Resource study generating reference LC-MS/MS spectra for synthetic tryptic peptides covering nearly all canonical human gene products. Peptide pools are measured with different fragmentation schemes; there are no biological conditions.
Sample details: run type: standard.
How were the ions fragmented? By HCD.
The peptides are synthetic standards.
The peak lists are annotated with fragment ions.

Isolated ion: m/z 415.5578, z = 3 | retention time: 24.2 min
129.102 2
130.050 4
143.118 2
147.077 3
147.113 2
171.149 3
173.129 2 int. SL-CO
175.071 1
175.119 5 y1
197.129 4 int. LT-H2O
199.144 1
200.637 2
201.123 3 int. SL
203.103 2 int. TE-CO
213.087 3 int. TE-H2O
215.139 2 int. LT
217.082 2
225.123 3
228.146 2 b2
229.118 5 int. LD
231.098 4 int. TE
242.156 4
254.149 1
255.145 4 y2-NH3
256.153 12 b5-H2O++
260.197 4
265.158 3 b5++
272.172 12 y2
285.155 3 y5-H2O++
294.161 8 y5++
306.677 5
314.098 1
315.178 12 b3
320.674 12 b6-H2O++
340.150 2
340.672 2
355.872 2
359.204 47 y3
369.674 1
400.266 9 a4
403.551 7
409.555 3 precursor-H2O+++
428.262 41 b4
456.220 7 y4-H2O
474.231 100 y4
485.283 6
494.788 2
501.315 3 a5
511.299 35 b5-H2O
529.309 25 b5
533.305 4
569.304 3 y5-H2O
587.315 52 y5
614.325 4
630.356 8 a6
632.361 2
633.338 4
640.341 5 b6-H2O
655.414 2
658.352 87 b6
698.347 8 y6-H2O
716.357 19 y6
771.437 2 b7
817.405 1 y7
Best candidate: RASLTELDSPR
Probability: 0.99
Formula: C51H89N17O19; Monoisotopic mass: 1243.6521 Da; Backbone bonds with an ion: 9 of 10; Observed mass: 1243.652 Da; Residues whose order the peaks leave open: R1-A2